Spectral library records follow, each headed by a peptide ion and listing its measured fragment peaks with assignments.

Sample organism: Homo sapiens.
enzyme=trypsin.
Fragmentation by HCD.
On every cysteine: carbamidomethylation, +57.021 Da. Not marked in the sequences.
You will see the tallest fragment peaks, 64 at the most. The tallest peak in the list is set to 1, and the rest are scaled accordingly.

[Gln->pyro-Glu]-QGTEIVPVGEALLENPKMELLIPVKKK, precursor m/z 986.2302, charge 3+
[129.102,0.034] [y1-18]
[169.133,0.026] [int VP-28]
[197.128,0.032] [int VP]
[213.087,0.020] [int TE-18]
[231.097,0.045] [int TE]
[259.092,0.045]
[270.108,0.047] [b3]
[275.207,0.018] [y2]
[301.103,0.027]
[325.223,0.044] [int PVK]
[344.182,0.037] [int TEI]
[371.154,0.035] [a4]
[381.140,0.393] [b4-18]
[383.190,0.029] [int PVGE]
[399.151,0.569] [b4]
[403.302,0.034] [y3]
[430.145,0.121]
[448.220,0.028]
[453.318,0.030] [int PVKK]
[454.229,0.031] [int LENP]
[466.230,0.055]
[484.239,0.322] [a5]
[494.224,0.128] [b5-18]
[512.235,0.612] [b5]
[543.229,0.105]
[567.314,0.036] [int PVGEAL]
[583.308,0.027] [a6]
[599.423,0.257] [y5]
[611.303,0.126] [b6]
[614.266,0.158]
[680.396,0.024]
[685.303,0.128]
[712.523,0.021]
[782.798,0.054]
[798.386,0.048]
[809.439,0.034]
[815.821,0.019]
[825.479,0.018] [y14-17^2+]
[846.263,0.029]
[891.036,0.018]
[897.454,0.020]
[923.484,0.027]
[947.079,0.020] [y16^2+]
[961.289,0.044]
[982.603,0.030] [y17^2+]
[1074.374,0.076]
[1075.633,0.112] [y19^2+]
[1100.644,0.047]
[1109.650,0.021]
[1125.163,0.022] [y20^2+]
[1164.693,0.039] [y21-18^2+]
[1173.454,0.061]
[1173.695,1.000] [y21^2+]
[1175.424,0.026]
[1223.239,0.158] [y22^2+]
[1280.277,0.029]
[1286.523,0.036]
[1357.566,0.027]
[1423.907,0.041] [y12]
[1428.598,0.027]
[1537.956,0.021] [y13]
[1538.950,0.022] [y13 isotope]
[1666.987,0.021] [y14]
[1747.967,0.072]
Confidence: confident, 99%

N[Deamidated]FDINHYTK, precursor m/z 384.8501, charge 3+
[110.072,0.094] [imm(H)]
[120.082,0.709] [imm(F)]
[129.053,0.074]
[129.103,0.139] [y1-18]
[130.066,0.050]
[130.087,0.117] [y1-17]
[136.076,0.128] [imm(Y)]
[147.114,0.149] [y1]
[183.114,0.035]
[189.103,0.065]
[201.124,0.544] [int DI-28]
[210.628,0.044]
[217.098,0.069]
[218.082,0.097]
[225.043,0.088]
[229.120,0.059] [int DI]
[235.085,0.052]
[235.108,1.000] [a2]
[239.096,0.087]
[241.988,0.085]
[244.167,0.036]
[245.093,0.041] [b2-18]
[248.161,0.097] [y2]
[250.989,0.094]
[252.110,0.094] [int NH]
[253.142,0.350]
[263.103,0.129] [b2]
[276.168,0.057]
[295.106,0.051]
[301.131,0.058] [int HY]
[331.668,0.092] [y5^2+]
[348.531,0.110]
[378.131,0.040] [b3]
[379.697,0.067] [y6-17^2+]
[388.210,0.182] [y6^2+]
[389.253,0.093]
[393.202,0.035]
[411.226,0.143] [y3]
[415.174,0.085] [int NHY]
[436.716,0.052] [y7-18^2+]
[437.213,0.080] [y7-17^2+]
[445.724,0.521] [y7^2+]
[452.227,0.048]
[480.216,0.049]
[492.268,0.066]
[494.275,0.046]
[496.279,0.104]
[516.221,0.038] [int NHYT]
[519.258,0.228] [y8^2+]
[529.374,0.056]
[548.285,0.137] [y4]
[552.318,0.061]
[585.365,0.037]
[627.290,0.041]
[643.286,0.065]
[644.302,0.042]
[645.305,0.105] [y5-17]
[656.402,0.044]
[657.428,0.034]
[662.328,0.366] [y5]
[744.335,0.062]
[775.416,0.067] [y6]
[890.436,0.059] [y7]
[891.428,0.054]
Confidence: confident, 99%

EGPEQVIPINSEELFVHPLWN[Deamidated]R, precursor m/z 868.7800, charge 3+
[175.121,0.158] [y1]
[183.151,0.036]
[199.110,0.038] [int PE-28]
[200.140,0.020]
[201.126,0.030]
[227.105,0.337] [int PE]
[266.116,0.135] [b3-18]
[284.126,0.092] [b3]
[290.147,0.030] [y2]
[325.190,0.102] [int PIN]
[337.153,0.154] [int PEQ-18]
[341.223,0.021] [int QVI]
[355.165,0.315] [int PEQ]
[367.167,0.069]
[394.174,0.032]
[395.160,0.355] [b4-18]
[412.185,0.139] [int GPEQ]
[413.172,0.080] [b4]
[437.210,0.028]
[454.236,0.097] [int PEQV]
[476.227,0.071] [y3]
[505.212,0.156]
[506.205,0.031]
[511.255,0.022]
[523.219,0.528] [b5-18]
[524.212,0.170] [b5-17]
[526.236,0.021]
[541.222,0.127] [b5]
[559.262,0.029]
[567.318,0.078] [int PEQVI]
[577.267,0.027]
[587.247,0.033]
[594.301,0.031]
[604.277,0.035]
[605.267,0.137]
[622.289,1.000] [b6-18]
[640.304,0.200] [b6]
[670.311,0.092] [int PINSEE]
[686.262,0.034]
[686.369,0.562] [y5]
[725.400,0.024]
[735.378,0.139] [b7-18]
[736.363,0.124] [b7-17]
[753.384,0.321] [b7]
[783.393,0.080]
[823.428,0.454] [y6]
[922.511,0.140] [y7]
[923.498,0.076]
[926.482,0.514] [y15^2+]
[983.024,0.327] [y16^2+]
[1004.511,0.023]
[1029.527,0.070]
[1032.558,0.139] [y17^2+]
[1033.541,0.043]
[1069.570,0.156] [y8]
[1128.586,0.025]
[1142.406,0.027]
[1166.594,0.142]
[1174.008,0.026]
[1182.649,0.037] [y9]
[1183.646,0.072]
[1279.694,0.030]
[1677.829,0.029]
[1841.364,0.027]
Confidence: confident, 99%

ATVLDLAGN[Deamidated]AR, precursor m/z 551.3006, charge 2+
[100.077,0.087]
[101.072,0.040] [int AG-28]
[103.022,0.029]
[110.061,0.029]
[110.072,0.708]
[120.081,0.047]
[127.087,0.034]
[129.066,0.035] [int AG]
[129.103,0.042]
[133.044,0.039]
[134.994,0.062]
[145.098,0.148] [a2]
[155.082,0.134] [b2-18]
[173.093,0.230] [b2]
[173.129,0.110] [int TV-28]
[175.120,0.153] [y1]
[178.054,0.073]
[183.114,0.029] [int TV-18]
[185.056,0.068]
[185.166,0.139] [int VL-28]
[195.088,0.029]
[195.124,0.027]
[201.124,0.114] [int TV]
[203.067,0.037]
[205.036,0.058]
[205.170,0.033]
[205.173,0.073]
[209.129,0.085]
[210.026,0.044]
[213.160,0.089] [int VL]
[216.098,0.028]
[226.156,0.038]
[229.119,0.046] [int LD]
[246.157,1.000] [y2]
[254.151,0.832] [b3-18]
[272.161,0.155] [b3]
[275.126,0.064]
[300.156,0.026] [int DLA]
[328.187,0.099] [int VLD]
[343.173,0.040] [y3-18]
[357.251,0.038] [a4]
[361.184,0.061] [y3]
[367.235,0.026] [b4-18]
[383.194,0.039]
[385.246,0.054] [b4]
[409.220,0.027]
[411.225,0.027]
[417.222,0.030]
[418.206,0.396] [y4]
[457.157,0.329]
[482.262,0.086] [b5-18]
[488.260,0.042]
[489.243,0.532] [y5]
[500.273,0.064] [b5]
[537.280,0.083]
[595.348,0.045] [b6-18]
[601.344,0.042]
[602.328,0.486] [y6]
[636.349,0.073]
[716.372,0.100]
[717.355,0.938] [y7]
[829.456,0.071]
[830.440,0.769] [y8]
[929.508,0.215] [y9]
Confidence: confident, 99%

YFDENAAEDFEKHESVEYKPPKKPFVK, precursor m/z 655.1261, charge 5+
[120.080,0.297] [imm(F)]
[129.102,0.565] [y1-18]
[130.086,0.068] [y1-17]
[136.062,0.088]
[136.075,1.000] [imm(Y)]
[147.113,0.139] [y1]
[173.092,0.051] [int AE-28]
[181.060,0.058]
[183.149,0.053]
[199.071,0.047] [int ES-18]
[201.087,0.080] [int AE]
[217.082,0.154] [int ES]
[226.155,0.049] [int KP]
[235.107,0.087] [int FD-28]
[244.165,0.046]
[245.076,0.201] [int DE]
[245.128,0.047] [int PF]
[246.181,0.064] [y2]
[247.144,0.044] [int FV]
[263.102,0.102] [int FD]
[283.143,0.477] [a2]
[292.165,0.135] [int YK]
[310.176,0.042]
[311.138,0.063] [b2]
[323.207,0.051] [int KPP]
[359.119,0.152] [int DEN]
[392.145,0.049] [int FDE]
[397.749,0.062]
[422.275,0.048] [y7^2+]
[426.166,0.048] [b3]
[430.155,0.062] [int DENA]
[451.303,0.084] [int KPPK]
[456.291,0.063]
[470.801,0.394] [y8^2+]
[490.300,0.164] [y4]
[492.304,0.045]
[496.305,0.201]
[616.294,0.043]
[618.397,0.042] [y5]
[645.823,0.046]
[669.250,0.117] [b5]
[680.903,0.048] [y11^2+]
[685.435,0.070]
[740.078,0.044]
[740.286,0.066] [b6]
[767.869,0.096]
[772.423,0.047]
[778.083,0.078] [y19^3+]
[794.491,0.144]
[796.867,0.042]
[815.426,0.081]
[818.359,0.058]
[818.864,0.063]
[821.095,0.069] [y20^3+]
[838.480,0.050] [y14^2+]
[843.543,0.135] [y7]
[844.773,0.122] [y21^3+]
[855.542,0.060]
[868.455,0.059] [y22^3+]
[894.555,0.061]
[906.467,0.063] [y23^3+]
[907.006,0.080] [y15^2+]
[922.584,0.071]
[940.596,0.638] [y8]
Confidence: confident, 99%